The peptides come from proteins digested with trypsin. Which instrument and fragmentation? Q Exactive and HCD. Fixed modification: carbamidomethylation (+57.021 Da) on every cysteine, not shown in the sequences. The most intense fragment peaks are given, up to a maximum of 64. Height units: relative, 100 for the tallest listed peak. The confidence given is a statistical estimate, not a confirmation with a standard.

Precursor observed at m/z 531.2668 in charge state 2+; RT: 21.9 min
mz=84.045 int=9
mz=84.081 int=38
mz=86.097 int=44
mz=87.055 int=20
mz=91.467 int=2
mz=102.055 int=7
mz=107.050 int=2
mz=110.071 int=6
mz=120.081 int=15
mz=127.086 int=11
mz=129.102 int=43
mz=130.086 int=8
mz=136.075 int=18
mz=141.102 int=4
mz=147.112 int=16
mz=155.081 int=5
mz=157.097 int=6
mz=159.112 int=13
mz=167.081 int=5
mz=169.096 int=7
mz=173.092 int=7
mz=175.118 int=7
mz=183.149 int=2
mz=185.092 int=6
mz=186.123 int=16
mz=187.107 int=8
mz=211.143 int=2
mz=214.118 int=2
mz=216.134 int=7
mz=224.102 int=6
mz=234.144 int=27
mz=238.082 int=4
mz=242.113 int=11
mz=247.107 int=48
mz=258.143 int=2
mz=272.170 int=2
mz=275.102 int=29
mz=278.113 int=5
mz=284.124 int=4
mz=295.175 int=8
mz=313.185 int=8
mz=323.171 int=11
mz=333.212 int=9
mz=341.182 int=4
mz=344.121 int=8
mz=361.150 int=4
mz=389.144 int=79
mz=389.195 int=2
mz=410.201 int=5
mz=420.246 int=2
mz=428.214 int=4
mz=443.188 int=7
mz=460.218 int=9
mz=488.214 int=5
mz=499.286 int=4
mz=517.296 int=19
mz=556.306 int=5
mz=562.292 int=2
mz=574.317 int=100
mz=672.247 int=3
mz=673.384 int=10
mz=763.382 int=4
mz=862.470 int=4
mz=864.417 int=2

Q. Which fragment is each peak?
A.
147.112: y_1
234.144: y_2
333.212: y_3
420.246: y_4
517.296: y_5
574.317: y_6
673.384: y_7
275.102: b_2
389.144: b_3
488.214: b_4
129.102: y_1-H2O
130.086: y_1-NH3
216.134: y_2-H2O
499.286: y_5-H2O
556.306: y_6-H2O
84.045: a_1
247.107: a_2
361.150: a_3
460.218: a_4
127.086: internal GP-CO
155.081: internal GP
157.097: internal VG
159.112: internal SV-CO
167.081: internal PS-H2O
169.096: internal SV-H2O
185.092: internal PS
186.123: internal NV-CO
187.107: internal SV
214.118: internal NV
224.102: internal GPS-H2O
242.113: internal GPS
278.113: internal YN
341.182: internal VGPS
84.081: imm. K-NH3
87.055: imm. N
136.075: imm. Y

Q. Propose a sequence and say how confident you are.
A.
1. (-17.03)-QYNVGPSVSK, 99%

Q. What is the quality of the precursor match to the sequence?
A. With a calculated m/z of 531.2667, the error comes to +0.1 ppm.

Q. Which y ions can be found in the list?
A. y1, y2, y3, y4, y5, y6 and y7.

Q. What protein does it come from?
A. Fibronectin (FN1, P02751), residues 1041 to 1050.

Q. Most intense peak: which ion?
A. Ion: y_6. m/z: 574.317. Corresponds to the last 6 residues (GPSVSK), charge 1+.